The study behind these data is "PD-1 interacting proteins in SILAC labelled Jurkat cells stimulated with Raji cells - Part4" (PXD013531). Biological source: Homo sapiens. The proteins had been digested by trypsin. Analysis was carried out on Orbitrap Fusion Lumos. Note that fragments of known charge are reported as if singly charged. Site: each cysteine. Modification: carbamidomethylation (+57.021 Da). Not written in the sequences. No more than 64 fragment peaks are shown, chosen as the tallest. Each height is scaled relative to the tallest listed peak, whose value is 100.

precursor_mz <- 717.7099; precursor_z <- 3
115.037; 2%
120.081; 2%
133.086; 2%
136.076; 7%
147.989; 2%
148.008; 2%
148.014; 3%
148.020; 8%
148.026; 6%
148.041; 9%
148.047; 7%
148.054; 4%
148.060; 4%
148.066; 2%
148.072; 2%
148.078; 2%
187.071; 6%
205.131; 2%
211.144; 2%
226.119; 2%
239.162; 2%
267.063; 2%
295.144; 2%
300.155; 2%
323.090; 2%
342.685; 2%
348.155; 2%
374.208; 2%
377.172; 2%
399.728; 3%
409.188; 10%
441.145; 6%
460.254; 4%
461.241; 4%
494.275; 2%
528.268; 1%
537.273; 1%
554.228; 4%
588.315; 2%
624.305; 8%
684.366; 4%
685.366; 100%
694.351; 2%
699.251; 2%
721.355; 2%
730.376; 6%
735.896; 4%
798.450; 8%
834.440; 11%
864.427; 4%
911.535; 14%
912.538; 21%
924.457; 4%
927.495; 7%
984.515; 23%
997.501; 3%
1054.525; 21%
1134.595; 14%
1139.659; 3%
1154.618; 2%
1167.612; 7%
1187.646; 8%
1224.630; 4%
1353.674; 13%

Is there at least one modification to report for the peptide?
Yes, it bears a heavy SILAC label on R19.

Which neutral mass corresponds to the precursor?
M = (m/z − 1.00728) × 3 = 2150.108 Da.

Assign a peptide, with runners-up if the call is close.
SPYLYPLYGLGELPQGFAR(+10.01) (0.99)

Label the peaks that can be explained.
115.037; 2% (?)
120.081; 2% (Imm-F)
133.086; 2% (?)
136.076; 7% (Imm-Y)
147.989; 2% (?)
148.008; 2% (?)
148.014; 3% (?)
148.020; 8% (?)
148.026; 6% (?)
148.041; 9% (?)
148.047; 7% (?)
148.054; 4% (?)
148.060; 4% (?)
148.066; 2% (?)
148.072; 2% (?)
148.078; 2% (?)
187.071; 6% (int. GE)
205.131; 2% (?)
211.144; 2% (int. PL)
226.119; 2% (int. PQ)
239.162; 2% (?)
267.063; 2% (?)
295.144; 2% (?)
300.155; 2% (int. LGE)
323.090; 2% (?)
342.685; 2% (?)
348.155; 2% (b(3)+)
374.208; 2% (int. PYL)
377.172; 2% (?)
399.728; 3% (y(7)++)
409.188; 10% (?)
441.145; 6% (?)
460.254; 4% (y(4)+)
461.241; 4% (b(4)+)
494.275; 2% (?)
528.268; 1% (?)
537.273; 1% (int. PYLY)
554.228; 4% (?)
588.315; 2% (y(5)+)
624.305; 8% (b(5)+)
684.366; 4% (?)
685.366; 100% (y(6)+)
694.351; 2% (?)
699.251; 2% (?)
721.355; 2% (b(6)+)
730.376; 6% (?)
735.896; 4% (?)
798.450; 8% (y(7)+)
834.440; 11% (b(7)+)
864.427; 4% (?)
911.535; 14% (?)
912.538; 21% (?)
924.457; 4% (?)
927.495; 7% (y(8)+)
984.515; 23% (y(9)+)
997.501; 3% (b(8)+)
1054.525; 21% (b(9)+)
1134.595; 14% (?)
1139.659; 3% (?)
1154.618; 2% (y(11)+)
1167.612; 7% (b(10)+)
1187.646; 8% (?)
1224.630; 4% (b(11)+)
1353.674; 13% (b(12)+)

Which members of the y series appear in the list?
y4, y5, y6, y7, y8, y9 and y11.

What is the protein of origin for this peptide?
Rab GDP dissociation inhibitor alpha (GDI1, P31150), residues 222 to 240; number of other genes with the same peptide: 1.